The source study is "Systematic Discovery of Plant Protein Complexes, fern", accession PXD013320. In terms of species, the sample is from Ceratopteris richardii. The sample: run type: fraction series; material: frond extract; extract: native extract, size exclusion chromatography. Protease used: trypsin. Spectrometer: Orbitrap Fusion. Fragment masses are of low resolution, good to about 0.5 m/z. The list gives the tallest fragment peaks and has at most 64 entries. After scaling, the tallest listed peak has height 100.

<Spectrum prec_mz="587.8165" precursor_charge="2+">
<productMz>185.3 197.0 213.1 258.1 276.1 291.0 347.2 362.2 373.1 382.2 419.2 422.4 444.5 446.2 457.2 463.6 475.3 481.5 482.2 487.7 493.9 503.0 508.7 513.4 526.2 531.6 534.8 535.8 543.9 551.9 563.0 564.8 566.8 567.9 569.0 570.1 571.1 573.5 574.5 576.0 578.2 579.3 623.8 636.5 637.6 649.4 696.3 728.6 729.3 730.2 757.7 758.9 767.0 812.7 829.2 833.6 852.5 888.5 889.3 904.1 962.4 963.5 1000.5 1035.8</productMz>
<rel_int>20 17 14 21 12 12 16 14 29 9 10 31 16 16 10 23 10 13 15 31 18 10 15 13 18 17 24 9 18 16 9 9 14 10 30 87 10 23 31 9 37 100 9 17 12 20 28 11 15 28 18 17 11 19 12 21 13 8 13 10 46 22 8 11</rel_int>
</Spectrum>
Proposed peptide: IVEQMQVATR
Certainty: confident, 99%
Lower-ranked matches: -
Modified residues: none
Chemical formula: C49H87N15O16S
Monoisotopic mass: 1173.6176 Da
Precursor error: +0.7 ppm
Intensity explained: 26%
Bonds covered: 8 of 9
From protein: Uncharacterized protein (KP509_37G060700, A0A8T2Q9V6)
Precursor neutral mass: 1173.618 Da
Residues the ladder does not order: Q4-M5
Explained peaks: 579.3 [precursor-H2O++] | 962.4 [y8] | 574.5 [y5] | 963.5 [y8 isotope] | 833.6 [y7] | 185.3 [a2] | 531.6 [y9++] | 347.2 [y3] | 729.3 [b6] | 213.1 [b2] | 276.1 [y2] | 1000.5 [b9]